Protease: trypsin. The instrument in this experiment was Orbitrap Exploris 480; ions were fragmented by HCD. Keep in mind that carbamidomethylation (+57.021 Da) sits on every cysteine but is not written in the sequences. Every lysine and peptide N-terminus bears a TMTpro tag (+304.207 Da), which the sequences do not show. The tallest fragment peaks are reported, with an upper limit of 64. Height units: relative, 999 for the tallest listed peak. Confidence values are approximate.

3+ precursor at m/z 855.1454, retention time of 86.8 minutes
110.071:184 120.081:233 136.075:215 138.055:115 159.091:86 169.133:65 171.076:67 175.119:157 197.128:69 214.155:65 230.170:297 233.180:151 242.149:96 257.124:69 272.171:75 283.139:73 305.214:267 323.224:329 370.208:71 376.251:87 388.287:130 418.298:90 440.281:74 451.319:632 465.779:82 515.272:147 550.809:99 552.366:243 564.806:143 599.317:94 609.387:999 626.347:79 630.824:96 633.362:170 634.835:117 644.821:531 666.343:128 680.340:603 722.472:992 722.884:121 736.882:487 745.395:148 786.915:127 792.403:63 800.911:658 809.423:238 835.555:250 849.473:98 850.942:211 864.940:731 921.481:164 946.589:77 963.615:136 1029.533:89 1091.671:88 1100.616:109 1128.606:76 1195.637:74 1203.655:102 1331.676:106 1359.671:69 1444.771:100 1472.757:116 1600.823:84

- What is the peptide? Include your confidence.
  {"GRDQGPNVCALQQILGTK": "99%"}

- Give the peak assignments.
  214.155 -> internal LQ-CO, 242.149 -> internal LQ, 257.124 -> internal QQ, 283.139 -> internal QGP, 305.214 -> intact tag, 370.208 -> internal LQQ, 451.319 -> y(1)+, 515.272 -> b(7)++, 552.366 -> y(2)+, 564.806 -> b(8)++, 609.387 -> y(3)+, 633.362 -> b(3)+, 644.821 -> b(9)++, 680.340 -> b(10)++, 722.472 -> y(4)+, 736.882 -> b(11)++, 792.403 -> b(12)-NH3++, 800.911 -> b(12)++, 835.555 -> y(5)+, 849.473 -> prec-NH3+++, 864.940 -> b(13)++, 921.481 -> b(14)++, 946.589 -> y(6)-NH3+, 963.615 -> y(6)+, 1029.533 -> b(7)+, 1091.671 -> y(7)+, 1100.616 -> a(8)+, 1128.606 -> b(8)+, 1331.676 -> a(10)+, 1359.671 -> b(10)+, 1444.771 -> a(11)+, 1472.757 -> b(11)+, 1600.823 -> b(12)+

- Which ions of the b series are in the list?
  b3, b7, b8, b9, b10, b11, b12, b13 and b14.

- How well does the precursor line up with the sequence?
  Taking 855.1472 as the calculated m/z, the error equals -2.1 ppm.

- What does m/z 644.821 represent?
  Ion b(9)++ is the peak at m/z 644.821: the first 9 residues (GRDQGPNVC), charge 2+.

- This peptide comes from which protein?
  Periostin (POSTN, Q15063), residues 36 to 53.